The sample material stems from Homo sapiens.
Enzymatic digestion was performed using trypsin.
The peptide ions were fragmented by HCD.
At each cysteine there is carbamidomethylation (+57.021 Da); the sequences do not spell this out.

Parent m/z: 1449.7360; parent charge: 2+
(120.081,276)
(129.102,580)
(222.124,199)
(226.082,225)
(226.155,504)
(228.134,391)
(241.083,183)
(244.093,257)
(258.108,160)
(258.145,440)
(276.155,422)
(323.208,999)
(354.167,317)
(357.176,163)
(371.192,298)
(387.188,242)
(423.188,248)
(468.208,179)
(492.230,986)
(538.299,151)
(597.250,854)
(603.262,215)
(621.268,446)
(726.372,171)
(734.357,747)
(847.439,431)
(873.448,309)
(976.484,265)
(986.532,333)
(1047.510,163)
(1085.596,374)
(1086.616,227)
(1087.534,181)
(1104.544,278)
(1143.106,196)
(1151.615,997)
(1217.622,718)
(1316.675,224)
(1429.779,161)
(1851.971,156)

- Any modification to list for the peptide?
  Yes. Modification list: cyclisation to pyroglutamate on the N-terminus.

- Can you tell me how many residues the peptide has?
  25 residues.

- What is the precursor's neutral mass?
  Taking the proton mass 1.00728 off the m/z and then multiplying by 2 gives 2897.457 Da.

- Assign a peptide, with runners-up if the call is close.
  [Gln->pyro-Glu]-QELNEPPKQSTSFLVLQEILESEEK - near certain

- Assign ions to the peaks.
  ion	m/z
immonium F	120.081
y1-H2O	129.102
int. NE-H2O	226.082
int. PK	226.155
int. LN	228.134
b2	241.083
int. NE	244.093
int. QE	258.108
y2-H2O	258.145
y2	276.155
int. PPK	323.208
b3	354.167
int. ELN	357.176
int. LQE	371.192
y3-H2O	387.188
int. STSF	423.188
b4	468.208
y4	492.230
int. PPKQS	538.299
b5	597.250
y5-H2O	603.262
y5	621.268
y6	734.357
y7	847.439
y8	976.484
b9	1047.510
y9	1104.544
y20-NH3 2+	1143.106
y20 2+	1151.615
y10	1217.622
y12	1429.779
y16	1851.971

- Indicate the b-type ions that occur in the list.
  b2, b3, b4, b5 and b9.